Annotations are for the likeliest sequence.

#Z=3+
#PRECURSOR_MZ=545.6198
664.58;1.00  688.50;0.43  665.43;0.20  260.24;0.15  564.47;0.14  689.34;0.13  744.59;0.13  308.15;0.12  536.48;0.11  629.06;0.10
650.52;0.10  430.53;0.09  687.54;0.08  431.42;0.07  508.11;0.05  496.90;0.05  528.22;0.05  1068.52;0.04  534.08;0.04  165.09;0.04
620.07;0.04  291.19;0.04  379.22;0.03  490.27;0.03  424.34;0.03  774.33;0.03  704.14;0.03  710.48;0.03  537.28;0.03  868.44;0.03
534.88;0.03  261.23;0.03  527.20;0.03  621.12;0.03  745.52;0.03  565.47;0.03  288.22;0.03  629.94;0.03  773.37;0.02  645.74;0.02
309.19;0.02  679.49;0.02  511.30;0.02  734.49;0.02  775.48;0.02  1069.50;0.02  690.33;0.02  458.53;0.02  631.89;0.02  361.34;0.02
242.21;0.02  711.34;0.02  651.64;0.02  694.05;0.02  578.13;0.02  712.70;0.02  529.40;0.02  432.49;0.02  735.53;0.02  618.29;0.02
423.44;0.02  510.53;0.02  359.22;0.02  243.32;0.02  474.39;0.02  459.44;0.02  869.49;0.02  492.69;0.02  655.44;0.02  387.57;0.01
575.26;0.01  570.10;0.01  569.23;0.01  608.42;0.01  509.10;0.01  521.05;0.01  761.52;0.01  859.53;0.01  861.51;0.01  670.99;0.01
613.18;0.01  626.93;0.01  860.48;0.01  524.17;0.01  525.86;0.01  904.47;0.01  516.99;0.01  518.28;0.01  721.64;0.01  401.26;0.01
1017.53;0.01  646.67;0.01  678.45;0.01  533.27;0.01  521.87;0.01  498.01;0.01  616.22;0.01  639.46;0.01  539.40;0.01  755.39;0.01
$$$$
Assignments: 260.24 y2; 490.27 y4; 629.06 y11++; 664.58 y12++; 744.59 y13++; 308.15 b2; 379.22 b3; 508.11 b4; 688.50 b12++; 564.47 y10++ or b10-H2O++; 509.10 b4 13C
Match: FC[Carbamidomethyl]AEPLSVIKDDLK (secure)
Modifications: carbamidomethylation on C2 | Molecular formula: C73H119N17O23S | Calculated monoisotopic mass: 1633.8385 Da | Mass error: -0.6 ppm | Share of listed intensity explained: 47% | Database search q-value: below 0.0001 | Neutral mass: 1633.838 Da

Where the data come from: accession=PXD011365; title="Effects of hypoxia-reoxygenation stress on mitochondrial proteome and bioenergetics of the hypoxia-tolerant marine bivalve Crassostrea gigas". Source species: Magallana gigas. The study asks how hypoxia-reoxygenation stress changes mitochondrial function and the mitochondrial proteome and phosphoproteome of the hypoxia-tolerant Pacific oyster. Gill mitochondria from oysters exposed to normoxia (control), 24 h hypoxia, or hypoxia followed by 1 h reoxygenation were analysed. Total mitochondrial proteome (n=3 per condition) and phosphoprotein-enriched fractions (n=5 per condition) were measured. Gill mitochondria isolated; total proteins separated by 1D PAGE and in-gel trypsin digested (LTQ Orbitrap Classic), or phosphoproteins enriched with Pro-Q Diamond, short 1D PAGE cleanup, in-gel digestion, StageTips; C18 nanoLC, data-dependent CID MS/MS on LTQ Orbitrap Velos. Experimental condition: material: gill mitochondria; extract: phosphoprotein-enriched mitochondrial proteins. The digestion used trypsin. MS2 resolution: low (0.5 m/z tolerance).